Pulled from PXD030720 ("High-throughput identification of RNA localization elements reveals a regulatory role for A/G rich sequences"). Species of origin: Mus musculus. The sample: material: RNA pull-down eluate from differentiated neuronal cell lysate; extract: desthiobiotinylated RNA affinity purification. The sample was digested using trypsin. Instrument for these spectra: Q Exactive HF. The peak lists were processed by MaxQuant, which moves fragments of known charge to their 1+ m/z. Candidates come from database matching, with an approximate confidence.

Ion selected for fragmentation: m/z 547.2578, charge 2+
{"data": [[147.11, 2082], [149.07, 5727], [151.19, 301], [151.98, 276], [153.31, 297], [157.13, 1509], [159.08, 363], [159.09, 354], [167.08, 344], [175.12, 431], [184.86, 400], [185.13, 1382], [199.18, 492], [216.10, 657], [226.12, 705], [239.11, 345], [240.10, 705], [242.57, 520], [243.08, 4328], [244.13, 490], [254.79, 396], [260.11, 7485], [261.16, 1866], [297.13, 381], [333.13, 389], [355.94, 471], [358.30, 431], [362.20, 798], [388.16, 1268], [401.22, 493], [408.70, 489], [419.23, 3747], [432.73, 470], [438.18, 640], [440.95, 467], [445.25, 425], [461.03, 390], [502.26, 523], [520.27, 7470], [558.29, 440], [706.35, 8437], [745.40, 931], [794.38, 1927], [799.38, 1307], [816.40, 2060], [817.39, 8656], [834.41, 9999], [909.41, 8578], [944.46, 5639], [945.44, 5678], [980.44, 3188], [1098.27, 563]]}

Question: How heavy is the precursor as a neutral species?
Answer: It comes to 1092.501 Da, via (m/z − 1.00728) × 2.

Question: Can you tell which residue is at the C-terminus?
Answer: K = lysine.

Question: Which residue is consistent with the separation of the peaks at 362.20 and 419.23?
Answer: The difference is 57.03, which corresponds to glycine (G), residue mass 57.02.

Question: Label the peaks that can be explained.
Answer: y1 +K (147.11), y2 +N (261.16), y3 +T (362.20), y4 +G (419.23), y5 +T (520.27), y6 +W (706.35), y7 +Q (834.41), b2 +MQ (260.11), b3 +Q (388.16), y2-NH3 (244.13), y4-H2O (401.22), y5-H2O (502.26), y7-H2O (816.40), y7-NH3 (817.39), y7-H2O²⁺ (408.70), y8-H2O (944.46), y8-NH3 (945.44), b2-NH3 (243.08), internal TG (159.08), internal TN (216.10), imm. W (159.09)

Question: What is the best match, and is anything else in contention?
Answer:
- MQQWTGTNK (0.99)